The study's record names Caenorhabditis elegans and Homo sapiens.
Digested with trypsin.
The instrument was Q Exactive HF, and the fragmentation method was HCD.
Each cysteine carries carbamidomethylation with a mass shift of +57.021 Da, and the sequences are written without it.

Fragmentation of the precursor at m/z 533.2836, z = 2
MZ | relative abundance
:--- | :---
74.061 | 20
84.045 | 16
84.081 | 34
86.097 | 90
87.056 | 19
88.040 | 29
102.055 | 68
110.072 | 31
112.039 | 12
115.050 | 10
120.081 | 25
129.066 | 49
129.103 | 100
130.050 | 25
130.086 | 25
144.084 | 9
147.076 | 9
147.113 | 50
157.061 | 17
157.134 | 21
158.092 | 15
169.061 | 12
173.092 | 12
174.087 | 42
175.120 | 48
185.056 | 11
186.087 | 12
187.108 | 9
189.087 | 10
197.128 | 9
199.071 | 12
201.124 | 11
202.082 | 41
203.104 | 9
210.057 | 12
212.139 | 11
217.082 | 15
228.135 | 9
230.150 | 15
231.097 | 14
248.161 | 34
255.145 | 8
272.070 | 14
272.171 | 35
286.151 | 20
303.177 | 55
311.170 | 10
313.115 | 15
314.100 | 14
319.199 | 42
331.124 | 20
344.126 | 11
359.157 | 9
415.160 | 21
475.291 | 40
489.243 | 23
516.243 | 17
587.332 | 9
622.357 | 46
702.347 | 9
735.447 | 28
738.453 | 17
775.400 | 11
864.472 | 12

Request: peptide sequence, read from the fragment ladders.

Precursor m/z = 533.2836, charge = 2+, neutral mass = 1064.553 Da.

For the y series, read from the C-terminus and start from water plus a proton (19.018):
y1 147.113: +128.095 = K
y2 248.161: +101.048 = T
y3 319.199: +71.038 = A
y ion 475.291: +156.092 = a mass that would fit R, or G + V
y ion 622.357: +147.066 = F
y ion 735.447: +113.090 = L/I
Subtract the last y ion from the whole peptide (MH+): 330.11 = a stretch of undetermined residues

The b series is read from the N-terminus and starts from a proton (1.007):
b2 202.082: +201.075 = a mass that would fit N + S
b3 331.124: +129.042 = E

From these steps alone: [201.075 Da]ELF[156.092 Da]ATK. Mass does not tell L from I, so L stands for either.

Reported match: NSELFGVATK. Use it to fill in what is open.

201.075: NS, 201.075 by calculation
156.092: GV, 156.090 by calculation
The whole peptide comes to 1064.550 Da, against 1064.553 measured.

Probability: 99%
Fragment annotation: 129.103 (y1-H2O), 86.097 (imm. L/I), 102.055 (imm. E), 147.113 (y1), 622.357 (y6), 319.199 (y3), 174.087 (a2), 202.082 (b2), 475.291 (y5), 248.161 (y2), 84.081 (imm. K-NH3), 735.447 (y7), 120.081 (imm. F), 130.086 (y1-NH3), 331.124 (b3), 74.061 (imm. T), 87.056 (a1), 84.045 (imm. E-H2O), 313.115 (b3-H2O), 230.150 (y2-H2O), 314.100 (b3-NH3), 185.056 (b2-NH3), 228.135 (GVA internal)